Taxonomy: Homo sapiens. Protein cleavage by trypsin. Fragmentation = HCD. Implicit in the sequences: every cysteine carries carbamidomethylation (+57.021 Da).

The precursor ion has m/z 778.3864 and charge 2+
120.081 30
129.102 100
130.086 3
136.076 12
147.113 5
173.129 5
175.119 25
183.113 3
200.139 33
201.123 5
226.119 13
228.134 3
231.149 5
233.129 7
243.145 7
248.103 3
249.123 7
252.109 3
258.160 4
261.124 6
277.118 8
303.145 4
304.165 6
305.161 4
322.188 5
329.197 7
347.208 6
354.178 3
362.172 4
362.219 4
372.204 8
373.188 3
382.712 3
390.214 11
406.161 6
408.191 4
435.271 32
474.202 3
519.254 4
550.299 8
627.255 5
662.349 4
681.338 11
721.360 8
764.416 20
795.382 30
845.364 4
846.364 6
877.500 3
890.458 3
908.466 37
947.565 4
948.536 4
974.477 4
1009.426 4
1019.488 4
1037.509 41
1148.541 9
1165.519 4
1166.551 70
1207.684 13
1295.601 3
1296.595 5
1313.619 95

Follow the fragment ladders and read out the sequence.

The precursor ion (m/z 778.3864, charge 2+) has a neutral mass of 1554.758 Da.

Here is the y series, read from the C-terminus and starting from water plus a proton (19.018):
y1 175.119: +156.101 = R
y2 322.188: +147.069 = F
y3 435.271: +113.083 = L/I
y4 550.299: +115.028 = D
y5 681.338: +131.039 = M
y6 795.382: +114.044 = N
y7 908.466: +113.084 = L/I
y8 1037.509: +129.043 = E
y9 1166.551: +129.042 = E
y10 1313.619: +147.068 = F
Subtract the last y ion from the whole peptide (MH+): 242.15 = a gap that may be E + L/I, or K + N (this step gives no order)

b-ion ladder, read starting at the N-terminus, from a single proton (1.007):
b2 243.145: +242.138 = a gap that may be E + L/I, or K + N (this step gives no order)
b3 390.214: +147.069 = F
b4 519.254: +129.040 = E

From these steps alone: [242.138]FEELNMDLFR. Read L as L or I.

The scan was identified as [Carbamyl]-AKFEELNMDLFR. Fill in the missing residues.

242.138 Da is [Carbamyl]-AK, whose residues add up to 242.138.
Total: 1554.750 Da calculated, 1554.758 Da from the precursor.

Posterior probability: 0.99
Annotation: 175.12: y1, 322.19: y2, 435.27: y3, 550.30: y4, 681.34: y5, 795.38: y6, 908.47: y7, 1037.51: y8, 1166.55: y9, 1313.62: y10, 721.36: y11(2+), 243.15: b2, 390.21: b3, 519.25: b4, 305.16: y2-NH3, 890.46: y7-H2O, 1148.54: y9-H2O, 1295.60: y10-H2O, 1296.60: y10-NH3, 226.12: b2-NH3, 372.20: b3-H2O, 373.19: b3-NH3, 362.22: a3, 200.14: int. LN-CO, 228.13: int. LN, 249.12: int. FE-CO, 277.12: int. FE, 406.16: int. FEE, 474.20: int. LNMD, 120.08: imm F